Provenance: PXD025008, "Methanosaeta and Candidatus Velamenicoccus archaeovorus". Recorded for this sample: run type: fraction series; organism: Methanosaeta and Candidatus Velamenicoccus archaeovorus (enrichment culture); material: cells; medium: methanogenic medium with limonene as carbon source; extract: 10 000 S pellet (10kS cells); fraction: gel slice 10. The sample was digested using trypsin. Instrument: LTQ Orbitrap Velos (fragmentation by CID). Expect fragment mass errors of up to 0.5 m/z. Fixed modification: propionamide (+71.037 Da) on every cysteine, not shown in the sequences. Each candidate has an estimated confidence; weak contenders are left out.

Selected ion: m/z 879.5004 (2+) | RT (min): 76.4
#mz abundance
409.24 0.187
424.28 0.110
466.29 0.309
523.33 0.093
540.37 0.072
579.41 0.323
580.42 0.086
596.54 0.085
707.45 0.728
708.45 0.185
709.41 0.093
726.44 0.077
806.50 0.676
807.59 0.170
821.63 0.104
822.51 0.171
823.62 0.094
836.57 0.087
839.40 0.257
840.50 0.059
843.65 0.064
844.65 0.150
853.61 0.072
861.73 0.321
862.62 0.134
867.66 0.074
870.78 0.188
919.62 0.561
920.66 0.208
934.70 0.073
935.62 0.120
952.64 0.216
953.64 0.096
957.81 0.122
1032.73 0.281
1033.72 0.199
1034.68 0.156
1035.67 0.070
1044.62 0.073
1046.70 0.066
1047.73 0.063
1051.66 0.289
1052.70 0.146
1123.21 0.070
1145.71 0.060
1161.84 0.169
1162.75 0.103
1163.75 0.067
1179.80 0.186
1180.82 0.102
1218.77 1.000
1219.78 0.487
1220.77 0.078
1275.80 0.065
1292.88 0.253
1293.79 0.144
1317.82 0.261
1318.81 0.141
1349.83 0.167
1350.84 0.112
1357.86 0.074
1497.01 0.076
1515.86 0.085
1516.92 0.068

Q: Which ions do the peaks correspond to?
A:
m/z 409.24: y3
m/z 424.28: b5-NH3
m/z 466.29: y4
m/z 523.33: b6-NH3
m/z 540.37: b6
m/z 579.41: y5
m/z 707.45: y6
m/z 726.44: b8
m/z 806.50: y7
m/z 807.59: y7 iso1
m/z 822.51: b9-NH3
m/z 823.62: b9-NH3 iso1
m/z 839.40: b9
m/z 840.50: b9 iso1
m/z 870.78: prec-H2O²⁺
m/z 919.62: y8
m/z 920.66: y8 iso1
m/z 934.70: b10-H2O
m/z 935.62: b10-NH3
m/z 952.64: b10
m/z 953.64: b10 iso1
m/z 1032.73: y9
m/z 1051.66: b11
m/z 1052.70: b11 iso1
m/z 1161.84: y10 or b12-H2O
m/z 1179.80: b12
m/z 1180.82: b12 iso1
m/z 1218.77: y11
m/z 1219.78: y11 iso1
m/z 1275.80: b13-NH3
m/z 1292.88: b13
m/z 1293.79: b13 iso1
m/z 1317.82: y12
m/z 1318.81: y12 iso1
m/z 1349.83: b14
m/z 1350.84: b14 iso1
m/z 1497.01: b15

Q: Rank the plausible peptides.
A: VNGGLVGEILVQLGFSR
Assignment confidence: 0.99

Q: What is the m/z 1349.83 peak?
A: The m/z 1349.83 peak is b14, meaning the first 14 residues (VNGGLVGEILVQLG), charge 1+.